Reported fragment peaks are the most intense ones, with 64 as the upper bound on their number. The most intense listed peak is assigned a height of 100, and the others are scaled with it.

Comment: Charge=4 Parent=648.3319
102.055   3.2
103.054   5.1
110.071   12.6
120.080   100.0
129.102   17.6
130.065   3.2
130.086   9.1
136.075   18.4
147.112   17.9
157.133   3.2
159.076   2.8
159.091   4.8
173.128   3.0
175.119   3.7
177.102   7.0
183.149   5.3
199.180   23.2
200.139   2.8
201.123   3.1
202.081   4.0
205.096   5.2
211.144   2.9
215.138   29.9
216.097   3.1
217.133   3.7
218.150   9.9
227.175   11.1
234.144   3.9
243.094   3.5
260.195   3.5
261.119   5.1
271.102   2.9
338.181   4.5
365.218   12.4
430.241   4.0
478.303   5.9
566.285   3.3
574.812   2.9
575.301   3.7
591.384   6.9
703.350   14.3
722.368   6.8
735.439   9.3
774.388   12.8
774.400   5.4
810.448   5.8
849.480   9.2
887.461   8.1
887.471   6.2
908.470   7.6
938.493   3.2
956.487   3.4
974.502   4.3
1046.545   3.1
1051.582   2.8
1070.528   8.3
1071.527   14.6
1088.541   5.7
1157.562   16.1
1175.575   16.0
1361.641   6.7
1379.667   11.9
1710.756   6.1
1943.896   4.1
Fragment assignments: 147.112 = y1; 218.150 = y2; 365.218 = y3; 478.303 = y4; 591.384 = y5; 735.439 = y7; 849.480 = y8; 703.350 = b6; 774.388 = b7; 887.471 = b8; 974.502 = b9; 1088.541 = b10; 1175.575 = b11; 1379.667 = b13; 129.102 = y1-H2O; 130.086 = y1-NH3; 200.139 = y2-H2O; 201.123 = y2-NH3; 956.487 = b9-H2O; 1070.528 = b10-H2O; 1071.527 = b10-NH3; 1157.562 = b11-H2O; 159.076 = internal GT; 177.102 = internal FG-CO; 199.180 = internal LL-CO; 202.081 = internal SN; 205.096 = internal FG; 215.138 = internal LT; 216.097 = internal TN; 227.175 = internal LL; 110.071 = imm(H); 120.080 = imm(F)
Rank 1: VDHLTHAISNSFGFGGTNGSLLFAK
Posterior probability: 99%
Alternatives: -
PTMs: none
Precursor mass error: +0.4 ppm
Intensity explained: 73%
Cleavages seen: 14 of 24
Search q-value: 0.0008
Order not shown by the fragments: V1-H6, F12-G13, F14-T17, G19-S20

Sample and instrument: Proteins were proteolysed with trypsin. Instrument for these spectra: Q Exactive. Peaks come from MaxQuant's processed lists, in which most multiply charged fragments are given as 1+.